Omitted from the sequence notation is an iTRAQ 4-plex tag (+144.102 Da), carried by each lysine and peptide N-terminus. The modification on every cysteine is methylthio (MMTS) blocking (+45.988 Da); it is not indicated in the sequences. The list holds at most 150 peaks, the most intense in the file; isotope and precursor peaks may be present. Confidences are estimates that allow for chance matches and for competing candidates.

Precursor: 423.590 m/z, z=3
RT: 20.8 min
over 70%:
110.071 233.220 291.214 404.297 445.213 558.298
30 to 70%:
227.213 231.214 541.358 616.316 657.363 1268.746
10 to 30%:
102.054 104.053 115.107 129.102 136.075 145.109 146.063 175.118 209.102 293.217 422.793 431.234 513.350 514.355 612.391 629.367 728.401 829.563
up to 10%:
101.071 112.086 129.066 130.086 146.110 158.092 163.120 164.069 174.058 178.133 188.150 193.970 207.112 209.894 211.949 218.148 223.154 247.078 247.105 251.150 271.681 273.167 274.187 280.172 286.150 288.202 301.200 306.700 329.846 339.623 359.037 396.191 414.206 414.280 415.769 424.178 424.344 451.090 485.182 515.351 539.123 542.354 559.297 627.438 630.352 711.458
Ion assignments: 291.214 [y1], 558.298 [b4], 445.213 [b3], 404.297 [y2], 110.071 [immonium H], 541.358 [y3], 1268.746 [parent], 657.363 [b5], 145.109 [cleaved tag], 728.401 [b6], 612.391 [y4], 115.107 [tag reporter], 209.102 [internal AH], 629.367 [a5], 223.154 [internal HI-CO], 101.071 [immonium Q], 273.167 [b1], 711.458 [y5], 306.700 [y4²⁺], 251.150 [internal HI], 274.187 [y1-NH3], 559.297 [b4+i], 146.110 [cleaved tag+i]
Candidates:
#1 QGDLVAHIK: 99%
Modifications: only the fixed ones
Theoretical neutral mass: 1267.7492 Da
Share of listed intensity explained: 55%
Bond coverage: 7 of 8
Residues whose order the peaks leave open: G2-D3

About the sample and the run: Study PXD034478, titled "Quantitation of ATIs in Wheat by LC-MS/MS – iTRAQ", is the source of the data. The study covers Triticum aestivum and Triticum turgidum subsp. durum. Conditions of this sample: material: wholemeal flour (grain); extract: total extractable protein (50% 1-propanol, Tris-HCl, DTT), tryptic peptides; itraq mix: control cultivar (114, 116) and ATI-silenced line (115, 117). The proteins were cleaved with trypsin. What were the spectra measured on? Q Exactive HF.